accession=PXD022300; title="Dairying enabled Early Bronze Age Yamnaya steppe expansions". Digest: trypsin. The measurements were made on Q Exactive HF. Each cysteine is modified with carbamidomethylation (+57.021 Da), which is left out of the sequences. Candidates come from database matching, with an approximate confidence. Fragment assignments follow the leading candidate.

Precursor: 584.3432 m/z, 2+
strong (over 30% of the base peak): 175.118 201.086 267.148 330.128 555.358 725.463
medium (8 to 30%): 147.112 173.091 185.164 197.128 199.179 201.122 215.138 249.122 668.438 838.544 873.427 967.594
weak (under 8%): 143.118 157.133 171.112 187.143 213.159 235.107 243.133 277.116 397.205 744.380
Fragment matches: y(1) +R (175.118), y(5) (555.358), y(6) +L (668.438), y(7) +G (725.463), y(8) +L (838.544), y(9) +E (967.594), b(2) +AE (201.086), b(3) +E (330.128), a(2) (173.091), int(LG-CO) (143.118), int(LG) (171.112), int(VI-CO) (185.164), int(PV) (197.128), int(VI) (213.159), int(EL-CO) (215.138), int(EL) (243.133)
Candidate sequences:
* AEELGLPVIAR, probability 99%
Mods: none | Calculated mass: 1166.6659 Da | Precursor error: +5.1 ppm | Intensity explained: 79% | Neutral mass: 1166.672 Da